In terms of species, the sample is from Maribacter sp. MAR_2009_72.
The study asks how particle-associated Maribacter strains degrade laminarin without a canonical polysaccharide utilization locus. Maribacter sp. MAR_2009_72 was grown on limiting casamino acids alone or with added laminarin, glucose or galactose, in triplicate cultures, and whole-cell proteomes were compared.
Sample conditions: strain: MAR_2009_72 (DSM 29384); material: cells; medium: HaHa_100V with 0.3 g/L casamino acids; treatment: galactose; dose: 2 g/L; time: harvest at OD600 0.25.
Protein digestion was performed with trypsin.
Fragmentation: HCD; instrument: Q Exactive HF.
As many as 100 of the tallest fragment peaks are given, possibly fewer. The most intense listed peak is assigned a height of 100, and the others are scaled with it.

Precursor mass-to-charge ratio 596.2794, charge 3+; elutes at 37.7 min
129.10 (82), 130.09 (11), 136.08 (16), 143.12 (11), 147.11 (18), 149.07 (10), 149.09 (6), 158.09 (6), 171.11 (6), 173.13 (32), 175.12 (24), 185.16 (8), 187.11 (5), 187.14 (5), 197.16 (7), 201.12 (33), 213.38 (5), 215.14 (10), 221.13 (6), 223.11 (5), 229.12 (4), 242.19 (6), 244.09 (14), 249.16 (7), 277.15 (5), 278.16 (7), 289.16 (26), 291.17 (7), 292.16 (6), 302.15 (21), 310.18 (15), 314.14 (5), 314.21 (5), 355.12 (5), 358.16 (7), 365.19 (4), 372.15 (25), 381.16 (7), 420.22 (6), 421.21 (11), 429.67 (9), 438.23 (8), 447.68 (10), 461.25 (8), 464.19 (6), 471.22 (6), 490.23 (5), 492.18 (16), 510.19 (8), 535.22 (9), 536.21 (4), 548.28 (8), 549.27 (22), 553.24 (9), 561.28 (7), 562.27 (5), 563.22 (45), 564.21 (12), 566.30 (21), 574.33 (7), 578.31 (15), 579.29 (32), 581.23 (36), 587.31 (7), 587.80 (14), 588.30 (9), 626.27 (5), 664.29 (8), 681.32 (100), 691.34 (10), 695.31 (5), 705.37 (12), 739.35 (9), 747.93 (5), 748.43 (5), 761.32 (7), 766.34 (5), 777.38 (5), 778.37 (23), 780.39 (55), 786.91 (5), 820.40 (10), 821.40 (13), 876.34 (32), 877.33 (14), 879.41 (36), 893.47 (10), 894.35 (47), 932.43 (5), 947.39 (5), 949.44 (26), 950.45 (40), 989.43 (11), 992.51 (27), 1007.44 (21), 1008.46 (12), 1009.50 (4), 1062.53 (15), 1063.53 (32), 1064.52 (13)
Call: EENHAPTDLVDQQYK - near certain
PTMs: none
Elemental formula: C76H115N21O29
Monoisotopic mass: 1785.8170 Da
Mass error: -0.3 ppm
Explained intensity: 48%
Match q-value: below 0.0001
Measured neutral mass: 1785.816 Da
Ions assigned: y1-H2O+ (129.10), y1-NH3+ (130.09), imm(Y) (136.08), y1+ (147.11), y2-H2O+ (292.16), y2+ (310.18), int PTD (314.14), b3-H2O+ (355.12), int DQQ (372.15), b7-H2O++ (381.16), y3-H2O+ (420.22), y3-NH3+ (421.21), y3+ (438.23), b8++ (447.68), int VDQQ (471.22), b4-H2O+ (492.18), b4+ (510.19), y4-H2O+ (548.28), y4-NH3+ (549.27), a5+ (553.24), b5-H2O+ (563.22), y4+ (566.30), b5+ (581.23), y5-NH3+ (664.29), y5+ (681.32), b7-H2O+ (761.32), y6+ (780.39), b8-H2O+ (876.34), b8-NH3+ (877.33), y7+ (893.47), b8+ (894.35), b9-H2O+ (989.43), b9+ (1007.44)
Probable co-eluting peptide: KLEDMIANTR (2+, m/z 595.81): y1+ (175.12), b2+ (242.19), y4+ (461.25), y5+ (574.33), y6+ (705.37), y7+ (820.40), y8+ (949.44), y9+ (1062.53)